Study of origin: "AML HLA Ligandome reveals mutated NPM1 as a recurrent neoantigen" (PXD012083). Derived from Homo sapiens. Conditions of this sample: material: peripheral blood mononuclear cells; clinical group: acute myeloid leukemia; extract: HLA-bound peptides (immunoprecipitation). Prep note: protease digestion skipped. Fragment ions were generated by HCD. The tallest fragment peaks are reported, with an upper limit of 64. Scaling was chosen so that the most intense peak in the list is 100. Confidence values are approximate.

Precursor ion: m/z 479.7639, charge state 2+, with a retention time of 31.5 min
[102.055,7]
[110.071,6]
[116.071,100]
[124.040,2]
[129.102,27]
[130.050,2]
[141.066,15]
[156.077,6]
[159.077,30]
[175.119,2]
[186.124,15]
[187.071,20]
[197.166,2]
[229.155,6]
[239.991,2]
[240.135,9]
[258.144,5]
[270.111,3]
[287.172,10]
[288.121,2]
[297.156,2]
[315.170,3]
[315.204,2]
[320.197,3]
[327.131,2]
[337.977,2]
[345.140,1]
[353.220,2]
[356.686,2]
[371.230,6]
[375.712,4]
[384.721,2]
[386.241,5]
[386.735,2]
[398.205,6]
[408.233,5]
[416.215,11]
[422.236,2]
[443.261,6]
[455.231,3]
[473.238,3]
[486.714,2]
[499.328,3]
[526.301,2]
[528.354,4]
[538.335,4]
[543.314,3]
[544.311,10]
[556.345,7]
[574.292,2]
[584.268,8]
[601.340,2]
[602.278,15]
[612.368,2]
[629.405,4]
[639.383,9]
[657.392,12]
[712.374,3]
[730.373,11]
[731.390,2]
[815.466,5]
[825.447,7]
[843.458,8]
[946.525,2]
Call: GETGKEKLP
Confidence in the match: 99%
Modifications: none
Intensity explained: 66%
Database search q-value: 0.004
Source protein: Small ribosomal subunit protein uS17 (RPS11, P62280)
Residues: 26-34
Residues the ladder does not order: G1-E2
Peak assignments:
116.071,y(1)
229.155,y(2)
386.735,y(7)++
187.071,b(2)
288.121,b(3)
345.140,b(4)
473.238,b(5)
602.278,b(6)
730.373,b(7)
843.458,b(8)
422.236,b(8)++
270.111,b(3)-H2O
327.131,b(4)-H2O
455.231,b(5)-H2O
584.268,b(6)-H2O
356.686,b(7)-H2O++
825.447,b(8)-H2O
159.077,a(2)
815.466,a(8)
186.124,GK internal
240.135,KE-H2O internal
258.144,KE internal
287.172,TGK internal
353.220,EKL-H2O internal
371.230,EKL internal
386.241,KEK internal
416.215,ETGK internal
443.261,GKEK internal
499.328,KEKL internal
102.055,Imm-E